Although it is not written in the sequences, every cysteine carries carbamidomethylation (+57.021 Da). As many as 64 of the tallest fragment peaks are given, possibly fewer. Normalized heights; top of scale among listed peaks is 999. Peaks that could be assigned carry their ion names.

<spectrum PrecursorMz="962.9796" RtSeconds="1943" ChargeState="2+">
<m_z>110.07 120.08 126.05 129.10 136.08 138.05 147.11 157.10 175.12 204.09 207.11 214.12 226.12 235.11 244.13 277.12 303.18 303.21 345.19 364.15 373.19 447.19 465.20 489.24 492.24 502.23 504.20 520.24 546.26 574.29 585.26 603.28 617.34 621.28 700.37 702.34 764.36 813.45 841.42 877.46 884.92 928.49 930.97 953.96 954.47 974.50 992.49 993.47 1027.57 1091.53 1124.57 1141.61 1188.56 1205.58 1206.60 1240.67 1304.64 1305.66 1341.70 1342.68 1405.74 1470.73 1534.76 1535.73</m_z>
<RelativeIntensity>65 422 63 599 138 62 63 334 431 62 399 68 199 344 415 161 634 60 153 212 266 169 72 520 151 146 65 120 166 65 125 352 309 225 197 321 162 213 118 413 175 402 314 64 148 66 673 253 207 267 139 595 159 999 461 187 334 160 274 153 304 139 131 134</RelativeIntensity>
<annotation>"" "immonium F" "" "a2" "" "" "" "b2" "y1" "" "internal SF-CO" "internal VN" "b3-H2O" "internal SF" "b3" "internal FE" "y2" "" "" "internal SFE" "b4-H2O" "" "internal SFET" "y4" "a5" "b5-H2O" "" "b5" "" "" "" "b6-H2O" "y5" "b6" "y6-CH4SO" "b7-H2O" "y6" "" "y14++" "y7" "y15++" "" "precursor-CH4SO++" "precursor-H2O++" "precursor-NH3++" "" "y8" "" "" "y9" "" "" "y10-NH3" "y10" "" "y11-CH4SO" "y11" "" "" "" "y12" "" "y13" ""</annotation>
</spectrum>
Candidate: GVSFETVNVDLM(ox)KGEQR
Reliability: confident
Modifications: oxidation on M12 | Precursor error: +4.5 ppm | Explained intensity: 72% | Cleavages seen: 14 of 16 | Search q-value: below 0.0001 | Residues whose order the peaks leave open: G1-V2, G14-E15

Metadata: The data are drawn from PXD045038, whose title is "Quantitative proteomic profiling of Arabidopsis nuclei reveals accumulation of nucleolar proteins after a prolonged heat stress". Sample organism: Arabidopsis thaliana. The digest was prepared with trypsin. These spectra were measured on Q Exactive Plus.